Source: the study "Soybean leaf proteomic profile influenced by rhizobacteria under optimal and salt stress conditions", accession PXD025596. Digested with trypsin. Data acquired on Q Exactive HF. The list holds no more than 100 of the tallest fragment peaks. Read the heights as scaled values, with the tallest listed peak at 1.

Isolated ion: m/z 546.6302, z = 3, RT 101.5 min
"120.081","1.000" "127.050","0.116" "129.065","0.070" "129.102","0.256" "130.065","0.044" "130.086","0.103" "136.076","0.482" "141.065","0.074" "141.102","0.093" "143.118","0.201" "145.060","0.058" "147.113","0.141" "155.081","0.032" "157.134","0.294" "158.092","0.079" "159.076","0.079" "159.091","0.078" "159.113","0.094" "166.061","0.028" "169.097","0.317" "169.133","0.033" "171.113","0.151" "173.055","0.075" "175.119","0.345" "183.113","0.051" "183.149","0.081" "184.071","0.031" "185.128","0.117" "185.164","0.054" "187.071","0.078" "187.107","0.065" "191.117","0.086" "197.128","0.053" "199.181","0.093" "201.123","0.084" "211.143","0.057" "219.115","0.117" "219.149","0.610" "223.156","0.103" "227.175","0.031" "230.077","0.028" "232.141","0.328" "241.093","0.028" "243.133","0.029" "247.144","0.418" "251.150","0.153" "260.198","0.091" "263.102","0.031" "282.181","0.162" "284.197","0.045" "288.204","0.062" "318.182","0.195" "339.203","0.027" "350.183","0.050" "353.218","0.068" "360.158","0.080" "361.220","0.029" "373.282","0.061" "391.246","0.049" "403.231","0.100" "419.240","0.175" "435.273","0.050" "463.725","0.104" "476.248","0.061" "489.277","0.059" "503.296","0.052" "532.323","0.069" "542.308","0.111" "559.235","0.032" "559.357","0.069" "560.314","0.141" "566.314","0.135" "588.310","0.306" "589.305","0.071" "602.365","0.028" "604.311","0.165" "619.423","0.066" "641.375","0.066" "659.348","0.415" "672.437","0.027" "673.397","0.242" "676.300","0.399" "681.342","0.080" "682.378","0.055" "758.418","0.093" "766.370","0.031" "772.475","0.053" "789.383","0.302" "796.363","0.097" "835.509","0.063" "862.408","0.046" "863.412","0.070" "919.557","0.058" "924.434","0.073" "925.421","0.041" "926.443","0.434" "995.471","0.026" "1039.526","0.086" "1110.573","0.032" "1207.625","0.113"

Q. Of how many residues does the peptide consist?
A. Residues: 15.

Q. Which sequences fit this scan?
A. VFALPAIHISQNDGR
Conf.: very strong
Lower-ranked matches: none in contention

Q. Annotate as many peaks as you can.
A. {"y1": 175.119, "y2": 232.141, "y6": 676.300, "y7": 789.383, "y8": 926.443, "y8^2": 463.725, "y9": 1039.526, "y10": 1110.573, "y11": 1207.625, "y11^2": 604.311, "b2": 247.144, "b3": 318.182, "y1-NH3": 158.092, "a2": 219.149, "int. ALP": 282.181, "int. ALPA": 353.218, "int. PAIH": 419.240, "int. AIHI": 435.273, "int. PAIHI": 532.323, "immonium F": 120.081}

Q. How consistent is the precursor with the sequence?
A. Since the calculated m/z is 546.6301, the error works out to +0.1 ppm.

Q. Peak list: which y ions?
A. y1, y2, y6, y7, y8, y9, y10 and y11.

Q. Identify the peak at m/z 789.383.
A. m/z 789.383 corresponds to y7, i.e. the last 7 residues (ISQNDGR), charge 1+.